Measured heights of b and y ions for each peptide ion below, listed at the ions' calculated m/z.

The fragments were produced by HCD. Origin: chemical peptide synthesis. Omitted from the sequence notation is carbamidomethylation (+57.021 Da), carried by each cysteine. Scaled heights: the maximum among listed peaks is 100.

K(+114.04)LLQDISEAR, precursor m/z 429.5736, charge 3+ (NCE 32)
175.12	14	y1+
231.62	2	y4++
246.16	32	y2+
356.23	19	b2+
356.70	2	b5++
375.20	24	y3+
462.23	100	y4+
469.31	22	b3+
575.31	12	y5+
597.37	5	b4+
690.34	15	y6+
712.40	24	b5+
818.40	4	y7+

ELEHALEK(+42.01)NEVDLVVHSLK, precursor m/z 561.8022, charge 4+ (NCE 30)
147.11	21	y1+
242.65	4	y4++
243.13	12	b2+
260.20	4	y2+
292.18	4	y5++
341.72	16	y6++
347.23	35	y3+
398.26	28	y7++
455.77	62	y8++
474.94	19	y12+++
484.29	63	y4+
496.76	3	b8++
505.31	69	y9++
509.24	8	b4+
553.78	4	b9++
569.83	31	y10++
580.27	22	b5+
583.36	100	y5+
625.01	3	y16+++
626.85	56	y11++
682.42	70	y6+
693.36	15	b6+
711.90	31	y12++
725.35	7	b12++
776.42	13	y13++
795.51	36	y7+
822.40	52	b7+
910.54	78	y8+
992.50	11	b8+
1009.60	25	y9+
1106.55	4	b9+

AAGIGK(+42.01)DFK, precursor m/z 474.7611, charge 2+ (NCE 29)
143.08	50	b2+
147.11	17	y1+
200.10	31	b3+
294.18	66	y2+
313.19	4	b4+
375.21	8	y6++
403.72	3	y7++
409.21	27	y3+
439.24	4	y8++
579.31	8	y4+
636.34	100	y5+
749.42	12	y6+
806.44	68	y7+
877.48	9	y8+

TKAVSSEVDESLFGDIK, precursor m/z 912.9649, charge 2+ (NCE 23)
147.11	16	y1+
230.15	79	b2+
260.20	100	y2+
301.19	29	b3+
375.22	7	y3+
400.26	87	b4+
432.25	27	y4+
487.29	33	b5+
574.32	8	b6+
579.31	27	y5+
692.40	6	y6+
703.36	29	b7+
779.43	22	y7+
783.37	25	b15++
798.39	8	y15++
802.43	41	b8+
839.91	8	b16++
862.44	19	y16++
908.47	51	y8+
917.46	48	b9+
1023.50	51	y9+
1046.50	22	b10+
1122.57	42	y10+
1246.62	6	b12+
1251.61	23	y11+
1338.64	44	y12+
1393.68	14	b13+
1425.67	85	y13+
1524.74	31	y14+
1565.73	38	b15+
1595.78	37	y15+

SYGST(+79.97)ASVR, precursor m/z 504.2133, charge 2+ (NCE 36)
175.12	80	y1+
251.10	68	b2+
274.19	22	y2+
308.12	31	b3+
361.22	61	y3+
432.26	100	y4+
757.32	59	y7+

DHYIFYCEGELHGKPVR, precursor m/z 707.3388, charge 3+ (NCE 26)
175.12	7	y1+
253.09	94	b2+
347.21	10	y6++
371.24	16	y3+
403.75	6	y7++
416.16	59	b3+
468.27	2	y8++
496.79	10	y9++
499.34	2	y4+
529.24	26	b4+
556.36	18	y5+
561.31	2	y10++
641.32	15	y11++
676.31	8	b5+
693.42	12	y6+
722.85	34	y12++
782.83	5	b12++
796.39	77	y13++
806.50	4	y7+
839.37	4	b6+
852.93	72	y14++
875.39	2	b14++
934.46	100	y15++
992.56	6	y9+
999.40	2	b7+
1121.61	4	y10+
1281.64	5	y11+
1314.51	5	b10+
1427.59	3	b11+

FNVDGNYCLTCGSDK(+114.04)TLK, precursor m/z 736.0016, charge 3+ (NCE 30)
147.11	19	y1+
260.20	8	y2+
262.12	100	b2+
361.19	8	b3+
361.24	13	y3+
476.21	6	b4+
511.75	12	y8++
562.27	9	y9++
603.38	18	y4+
618.82	4	y10++
647.28	10	b6+
698.83	7	y11++
718.41	13	y5+
780.36	8	y12++
805.44	13	y6+
810.34	7	b7+
862.46	58	y7+
865.90	7	y14++
923.41	12	y15++
970.37	4	b8+
972.94	9	y16++
1022.49	61	y8+
1123.54	71	y9+
1236.63	25	y10+
1396.66	16	y11+
1559.72	3	y12+